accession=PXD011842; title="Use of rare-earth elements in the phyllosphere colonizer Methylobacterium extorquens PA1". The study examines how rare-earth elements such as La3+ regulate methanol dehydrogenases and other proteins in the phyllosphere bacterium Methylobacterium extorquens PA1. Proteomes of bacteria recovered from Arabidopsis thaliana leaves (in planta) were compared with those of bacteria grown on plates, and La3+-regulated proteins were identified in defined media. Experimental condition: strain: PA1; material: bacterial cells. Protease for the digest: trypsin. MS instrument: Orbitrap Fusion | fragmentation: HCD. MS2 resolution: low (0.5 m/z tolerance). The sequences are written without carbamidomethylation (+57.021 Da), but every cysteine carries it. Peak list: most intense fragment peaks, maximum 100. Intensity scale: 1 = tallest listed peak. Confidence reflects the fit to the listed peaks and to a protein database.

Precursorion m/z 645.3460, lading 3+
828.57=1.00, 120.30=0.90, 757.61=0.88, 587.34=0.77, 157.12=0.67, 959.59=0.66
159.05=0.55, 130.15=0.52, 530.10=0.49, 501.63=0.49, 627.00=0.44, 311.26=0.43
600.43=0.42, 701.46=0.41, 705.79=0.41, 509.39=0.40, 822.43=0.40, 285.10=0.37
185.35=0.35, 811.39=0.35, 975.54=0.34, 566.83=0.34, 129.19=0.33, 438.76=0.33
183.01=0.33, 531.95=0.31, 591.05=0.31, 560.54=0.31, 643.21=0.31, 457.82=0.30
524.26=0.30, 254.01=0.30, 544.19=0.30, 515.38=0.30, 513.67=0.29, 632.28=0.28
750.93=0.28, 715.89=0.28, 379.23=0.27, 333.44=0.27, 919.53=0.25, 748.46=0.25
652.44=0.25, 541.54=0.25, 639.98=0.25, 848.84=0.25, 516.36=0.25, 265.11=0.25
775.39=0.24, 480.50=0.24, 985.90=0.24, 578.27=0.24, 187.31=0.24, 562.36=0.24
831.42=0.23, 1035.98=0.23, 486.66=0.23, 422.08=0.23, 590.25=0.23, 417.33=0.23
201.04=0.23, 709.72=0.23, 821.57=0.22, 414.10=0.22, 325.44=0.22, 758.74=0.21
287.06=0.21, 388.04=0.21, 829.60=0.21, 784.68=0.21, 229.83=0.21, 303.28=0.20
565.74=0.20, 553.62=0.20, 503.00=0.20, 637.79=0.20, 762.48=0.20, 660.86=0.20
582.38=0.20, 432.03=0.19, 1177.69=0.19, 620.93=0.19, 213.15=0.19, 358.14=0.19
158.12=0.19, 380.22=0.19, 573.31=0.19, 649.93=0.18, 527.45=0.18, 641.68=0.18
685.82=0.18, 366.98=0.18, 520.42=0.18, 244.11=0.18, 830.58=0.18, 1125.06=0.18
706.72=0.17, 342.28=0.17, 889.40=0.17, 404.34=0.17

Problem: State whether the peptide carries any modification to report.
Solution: No modification to report.

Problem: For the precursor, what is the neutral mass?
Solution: Result 1933.016 Da; calc: (m/z − 1.00728) × 3.

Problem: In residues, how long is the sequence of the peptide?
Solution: 20 residues in total.

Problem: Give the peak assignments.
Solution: 303.28 -> y3, 417.33 -> y4, 587.34 -> y6, 757.61 -> y8, 828.57 -> y9, 975.54 -> y10, 524.26 -> y11(2+), 701.46 -> y15(2+), 185.35 -> b2, 590.25 -> b6, 959.59 -> b10, 480.50 -> b10(2+), 1177.69 -> b12, 573.31 -> b6-17, 157.12 -> a2 or y1-18, 120.30 -> Imm-F, 829.60 -> y9 isotope

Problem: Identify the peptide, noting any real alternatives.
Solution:
1. ALSFNGLANAFAIGGINAGR (high, 99%)

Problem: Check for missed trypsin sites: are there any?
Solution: Zero missed sites.

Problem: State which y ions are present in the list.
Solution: y3, y4, y6, y8, y9, y10, y11 and y15.

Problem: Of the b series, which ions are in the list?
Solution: b2, b6, b10 and b12.

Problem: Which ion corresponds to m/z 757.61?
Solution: m/z 757.61 is y8: the last 8 residues (IGGINAGR), charge 1+.